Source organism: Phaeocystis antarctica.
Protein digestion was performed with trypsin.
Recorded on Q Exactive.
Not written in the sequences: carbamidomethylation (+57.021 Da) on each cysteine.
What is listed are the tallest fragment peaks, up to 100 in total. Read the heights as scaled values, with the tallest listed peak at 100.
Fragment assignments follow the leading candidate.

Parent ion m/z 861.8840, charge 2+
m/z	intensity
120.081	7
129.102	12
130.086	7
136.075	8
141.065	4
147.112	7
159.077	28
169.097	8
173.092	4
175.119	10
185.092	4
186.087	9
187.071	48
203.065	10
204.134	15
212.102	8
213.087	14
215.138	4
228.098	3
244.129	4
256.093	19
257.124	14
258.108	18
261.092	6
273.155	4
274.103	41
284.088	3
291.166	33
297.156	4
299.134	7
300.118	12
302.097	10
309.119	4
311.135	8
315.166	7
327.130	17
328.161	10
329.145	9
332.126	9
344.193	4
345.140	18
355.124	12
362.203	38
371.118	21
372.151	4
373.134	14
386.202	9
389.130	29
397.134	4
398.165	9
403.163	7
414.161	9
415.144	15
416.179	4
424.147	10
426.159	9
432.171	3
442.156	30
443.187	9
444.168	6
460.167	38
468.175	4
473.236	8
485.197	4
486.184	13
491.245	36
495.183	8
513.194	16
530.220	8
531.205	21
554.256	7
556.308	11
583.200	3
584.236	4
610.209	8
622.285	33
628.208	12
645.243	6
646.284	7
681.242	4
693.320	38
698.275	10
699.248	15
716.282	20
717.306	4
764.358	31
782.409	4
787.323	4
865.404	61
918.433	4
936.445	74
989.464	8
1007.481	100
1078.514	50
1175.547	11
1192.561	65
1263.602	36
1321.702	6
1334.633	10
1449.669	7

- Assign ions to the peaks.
  147.112: y1; 204.134: y2; 291.166: y3; 362.203: y4; 491.245: y5; 622.285: y6; 693.320: y7; 764.358: y8; 865.404: y9; 936.445: y10; 1007.481: y11; 1078.514: y12; 1192.561: y13; 1263.602: y14; 1334.633: y15; 1449.669: y16; 187.071: b2; 274.103: b3; 389.130: b4; 460.167: b5; 531.205: b6; 645.243: b7; 716.282: b8; 787.323: b9; 129.102: y1-H2O; 130.086: y1-NH3; 273.155: y3-H2O; 344.193: y4-H2O; 473.236: y5-H2O; 918.433: y10-H2O; 989.464: y11-H2O; 256.093: b3-H2O; 371.118: b4-H2O; 442.156: b5-H2O; 513.194: b6-H2O; 698.275: b8-H2O; 159.077: a2; 432.171: a5; 173.092: int AT; 186.087: int AN; 203.065: int SD; 244.129: int AAT; 257.124: int AAN; 258.108: int DAA; 261.092: int ME; 315.166: int AAAT; 328.161: int AANA; 332.126: int AME; 345.140: int ASDA; 372.151: int DAAN; 403.163: int AAME

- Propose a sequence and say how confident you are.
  {"DASDAANAAATAAMEASGK": "confident, 99%"}

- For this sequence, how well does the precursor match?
  Since the calculated m/z is 861.8836, the error works out to +0.5 ppm.

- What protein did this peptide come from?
  Uncharacterized protein (PANT1444_LOCUS8361, A0A7S0HLR3), residues 162 to 180.

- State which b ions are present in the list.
  b2, b3, b4, b5, b6, b7, b8 and b9.